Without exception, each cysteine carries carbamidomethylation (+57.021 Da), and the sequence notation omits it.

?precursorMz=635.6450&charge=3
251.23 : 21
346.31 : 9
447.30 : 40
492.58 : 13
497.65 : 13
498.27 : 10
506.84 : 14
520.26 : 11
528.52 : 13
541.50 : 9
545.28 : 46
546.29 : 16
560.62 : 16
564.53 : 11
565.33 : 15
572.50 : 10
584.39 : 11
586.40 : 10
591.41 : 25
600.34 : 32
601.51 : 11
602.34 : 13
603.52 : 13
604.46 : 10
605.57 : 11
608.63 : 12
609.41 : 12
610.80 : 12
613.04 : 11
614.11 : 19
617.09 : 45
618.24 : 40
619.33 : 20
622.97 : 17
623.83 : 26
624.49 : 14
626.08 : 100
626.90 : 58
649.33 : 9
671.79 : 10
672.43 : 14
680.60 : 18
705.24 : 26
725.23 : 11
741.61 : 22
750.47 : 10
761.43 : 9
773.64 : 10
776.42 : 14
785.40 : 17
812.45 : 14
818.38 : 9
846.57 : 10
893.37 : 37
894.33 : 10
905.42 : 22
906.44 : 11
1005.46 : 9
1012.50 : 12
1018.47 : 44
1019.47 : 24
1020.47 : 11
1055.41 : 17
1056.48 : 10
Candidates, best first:
1. DKNVGTGLVGAPACGDVM[Oxidation]K (90%)
Modified residues: oxidation on M18; Precursor error: -0.0 ppm; Explained intensity: 18%; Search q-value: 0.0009
Fragment ions: 565.33 y5, 725.23 y6, 893.37 y8, 447.30 y8^2, 617.09 y12^2, 672.43 b7, 785.40 b8, 1012.50 b11, 506.84 b11^2, 894.33 y8 13C

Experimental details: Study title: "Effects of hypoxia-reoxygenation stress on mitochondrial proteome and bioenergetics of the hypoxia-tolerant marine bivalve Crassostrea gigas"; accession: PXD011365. Sample: Magallana gigas. Sample conditions: material: gill mitochondria; extract: phosphoprotein-enriched mitochondrial proteins. enzyme=trypsin. Expect fragment mass errors of up to 0.5 m/z.